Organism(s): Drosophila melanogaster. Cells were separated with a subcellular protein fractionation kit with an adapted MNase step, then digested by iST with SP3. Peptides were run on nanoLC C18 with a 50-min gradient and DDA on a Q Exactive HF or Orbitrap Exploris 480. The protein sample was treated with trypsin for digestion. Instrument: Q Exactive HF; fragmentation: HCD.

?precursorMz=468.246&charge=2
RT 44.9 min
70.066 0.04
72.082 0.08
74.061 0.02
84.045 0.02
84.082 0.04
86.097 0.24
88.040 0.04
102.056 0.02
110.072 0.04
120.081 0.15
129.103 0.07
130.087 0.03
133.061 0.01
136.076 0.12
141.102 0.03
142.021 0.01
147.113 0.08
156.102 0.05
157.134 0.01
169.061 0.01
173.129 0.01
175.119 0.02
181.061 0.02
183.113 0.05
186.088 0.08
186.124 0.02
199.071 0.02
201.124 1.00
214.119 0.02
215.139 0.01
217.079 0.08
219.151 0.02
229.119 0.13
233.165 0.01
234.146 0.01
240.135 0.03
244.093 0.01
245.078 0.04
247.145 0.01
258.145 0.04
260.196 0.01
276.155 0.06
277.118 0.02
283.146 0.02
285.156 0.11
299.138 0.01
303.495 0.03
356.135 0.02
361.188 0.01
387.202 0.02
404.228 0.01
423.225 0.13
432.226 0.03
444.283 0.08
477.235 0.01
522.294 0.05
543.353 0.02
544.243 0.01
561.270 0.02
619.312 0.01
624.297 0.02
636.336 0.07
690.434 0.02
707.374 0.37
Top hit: DIANVFEK, probability 99%
PTMs: none
Formula: C42H66N10O14
Calculated mass: 934.4760 Da
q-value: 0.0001
Order not shown by the fragments: D1-I2
Labelled peaks: 72.082 Imm-V | 84.045 Imm-E-H2O | 84.082 Imm-K-NH3 | 86.097 Imm-L/I | 88.040 a1 | 102.056 Imm-E | 120.081 Imm-F | 129.103 y1-H2O | 130.087 y1-NH3 | 147.113 y1 | 186.088 int. AN | 186.124 int. NV-CO | 201.124 a2 | 214.119 int. NV | 219.151 int. VF-CO | 229.119 b2 | 247.145 int. VF | 258.145 y2-H2O | 276.155 y2 | 277.118 int. FE | 285.156 int. ANV | 361.188 int. NVF | 423.225 y3 | 432.226 int. ANVF | 522.294 y4 | 619.312 y5-NH3 | 636.336 y5 | 707.374 y6